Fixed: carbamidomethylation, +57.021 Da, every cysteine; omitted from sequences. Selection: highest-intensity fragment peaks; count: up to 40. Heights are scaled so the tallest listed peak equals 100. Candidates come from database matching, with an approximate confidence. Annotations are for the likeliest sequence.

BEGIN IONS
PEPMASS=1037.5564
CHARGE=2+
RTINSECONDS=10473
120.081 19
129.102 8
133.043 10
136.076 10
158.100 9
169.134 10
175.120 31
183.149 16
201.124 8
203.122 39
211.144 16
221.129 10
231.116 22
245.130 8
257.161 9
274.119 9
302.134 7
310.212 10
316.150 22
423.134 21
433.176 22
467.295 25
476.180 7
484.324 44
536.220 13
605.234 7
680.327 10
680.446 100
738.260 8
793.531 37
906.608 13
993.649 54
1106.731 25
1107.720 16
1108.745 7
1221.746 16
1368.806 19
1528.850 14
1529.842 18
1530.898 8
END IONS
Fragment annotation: 175.12 [y1], 484.32 [y4], 680.45 [y6], 793.53 [y7], 906.61 [y8], 993.65 [y9], 1106.73 [y10], 1221.75 [y11], 1528.85 [y13], 231.12 [b2], 433.18 [b4], 257.16 [y2-NH3], 467.30 [y4-NH3], 203.12 [a2], 183.15 [int(IP-CO)], 201.12 [int(IS)], 211.14 [int(IP)], 302.13 [int(VSD)], 310.21 [int(IPV)], 316.15 [int(SDL)], 423.13 [int(CFD)], 476.18 [int(SDLC)], 536.22 [int(DLCF)], 120.08 [F immonium], 133.04 [C(cam) immonium], 1529.84 [y13 M+1]
Putative IDs:
- MVSDLCFDISIIPVPIVR: 99%
Mods: only the fixed ones
Elemental formula: C94H156N22O26S2
Error: -1.0 ppm
Matched intensity: 81%
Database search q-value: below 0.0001
Protein: Pantothenate synthetase (panC, B4EUD2)
Location: 162-179
Species: Proteus mirabilis

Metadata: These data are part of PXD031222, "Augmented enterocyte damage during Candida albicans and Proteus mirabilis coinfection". Organisms in this study: Candida albicans and Proteus mirabilis HI4320. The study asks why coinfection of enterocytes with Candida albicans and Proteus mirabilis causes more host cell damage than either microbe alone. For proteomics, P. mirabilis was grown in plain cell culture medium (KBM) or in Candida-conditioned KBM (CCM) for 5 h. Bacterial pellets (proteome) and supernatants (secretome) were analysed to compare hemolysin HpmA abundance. Digested with trypsin. The measurements were made on Q Exactive HF.